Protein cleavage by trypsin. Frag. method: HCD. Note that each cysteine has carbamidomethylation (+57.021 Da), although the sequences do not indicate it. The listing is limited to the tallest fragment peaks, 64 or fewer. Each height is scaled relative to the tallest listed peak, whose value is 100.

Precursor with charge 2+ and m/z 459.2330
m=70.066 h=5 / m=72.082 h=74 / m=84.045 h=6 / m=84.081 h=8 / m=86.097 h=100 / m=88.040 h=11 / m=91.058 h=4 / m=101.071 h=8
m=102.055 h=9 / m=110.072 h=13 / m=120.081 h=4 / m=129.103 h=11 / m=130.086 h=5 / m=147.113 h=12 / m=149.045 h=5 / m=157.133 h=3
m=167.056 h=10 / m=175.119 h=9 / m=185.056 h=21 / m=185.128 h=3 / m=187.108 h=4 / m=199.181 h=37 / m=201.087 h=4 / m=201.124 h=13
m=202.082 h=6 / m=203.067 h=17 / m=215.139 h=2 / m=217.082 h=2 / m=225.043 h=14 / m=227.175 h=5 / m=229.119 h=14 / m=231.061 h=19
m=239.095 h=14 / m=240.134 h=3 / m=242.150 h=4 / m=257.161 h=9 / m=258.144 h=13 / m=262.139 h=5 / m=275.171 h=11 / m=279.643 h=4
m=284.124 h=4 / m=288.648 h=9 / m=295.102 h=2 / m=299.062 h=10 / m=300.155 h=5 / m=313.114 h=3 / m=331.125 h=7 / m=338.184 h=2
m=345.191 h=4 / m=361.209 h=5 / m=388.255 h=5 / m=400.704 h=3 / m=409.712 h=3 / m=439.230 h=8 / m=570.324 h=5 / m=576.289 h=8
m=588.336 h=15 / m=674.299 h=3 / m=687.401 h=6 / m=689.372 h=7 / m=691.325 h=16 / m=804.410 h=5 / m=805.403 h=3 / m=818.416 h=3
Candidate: DDVEAIQK
Assignment confidence: 0.99
Formula: C38H64N10O16; Precursor error: +1.4 ppm; Cleavages seen: 5 of 7; Order not shown by the fragments: E4-A5
Fragment assignments: 72.082 imm. V, 84.045 imm. E-H2O, 84.081 imm. K-NH3, 86.097 imm. L/I, 88.040 a_1, 101.071 imm. Q, 102.055 imm. E, 129.103 y_1-H2O, 130.086 y_1-NH3, 147.113 y_1, 157.133 AI-CO internal, 185.128 AI internal, 201.087 EA internal, 201.124 VE-CO internal, 203.067 a_2, 229.119 VE internal, 231.061 b_2, 242.150 IQ internal, 257.161 y_2-H2O, 258.144 y_2-NH3, 275.171 y_2, 300.155 VEA internal, 388.255 y_3, 570.324 y_5-H2O, 588.336 y_5, 687.401 y_6